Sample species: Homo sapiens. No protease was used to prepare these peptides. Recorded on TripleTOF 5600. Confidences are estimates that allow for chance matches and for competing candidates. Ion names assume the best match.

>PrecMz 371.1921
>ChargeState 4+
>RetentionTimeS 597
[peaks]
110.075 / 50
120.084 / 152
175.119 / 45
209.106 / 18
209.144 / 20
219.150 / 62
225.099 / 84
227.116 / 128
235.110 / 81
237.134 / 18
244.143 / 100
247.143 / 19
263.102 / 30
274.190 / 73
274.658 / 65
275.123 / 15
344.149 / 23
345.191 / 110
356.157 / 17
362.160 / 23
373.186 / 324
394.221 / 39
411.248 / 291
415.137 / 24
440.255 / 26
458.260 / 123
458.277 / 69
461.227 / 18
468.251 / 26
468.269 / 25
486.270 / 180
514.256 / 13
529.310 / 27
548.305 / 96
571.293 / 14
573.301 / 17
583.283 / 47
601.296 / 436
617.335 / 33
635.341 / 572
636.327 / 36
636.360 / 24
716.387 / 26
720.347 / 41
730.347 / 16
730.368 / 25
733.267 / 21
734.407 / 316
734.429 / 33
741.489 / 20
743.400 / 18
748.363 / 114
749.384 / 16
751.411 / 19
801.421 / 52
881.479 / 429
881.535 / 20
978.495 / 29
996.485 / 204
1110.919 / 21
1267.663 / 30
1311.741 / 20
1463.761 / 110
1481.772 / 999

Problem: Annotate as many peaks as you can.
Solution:
mz,ion
175.12,y1
274.19,y2
411.25,y3
548.31,y4
274.66,y4++
635.34,y5
734.41,y6
881.48,y7
244.14,b2
373.19,b3
486.27,b4
601.30,b5
748.36,b6
394.22,y3-NH3
617.34,y5-H2O
716.39,y6-H2O
978.50,y8-H2O
227.12,b2-NH3
356.16,b3-NH3
468.25,b4-H2O
583.28,b5-H2O
730.35,b6-H2O
345.19,a3
458.28,a4
573.30,a5
1481.77,p
209.14,int(HV-CO)
219.15,int(FV-CO)
225.10,int(SH)
235.11,int(DF-CO)
237.13,int(HV)
247.14,int(FV)
263.10,int(DF)
275.12,int(HH)
344.15,int(SHH-H2O)
362.16,int(SHH)
461.23,int(VSHH)

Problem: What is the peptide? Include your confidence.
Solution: SRELDFVSHHVR (99%)

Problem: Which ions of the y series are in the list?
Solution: y1, y2, y3, y4, y5, y6 and y7.

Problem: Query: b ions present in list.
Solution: b2, b3, b4, b5 and b6.

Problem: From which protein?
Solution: Nucleobindin-1 (NUCB1, Q02818), residues 86 to 97.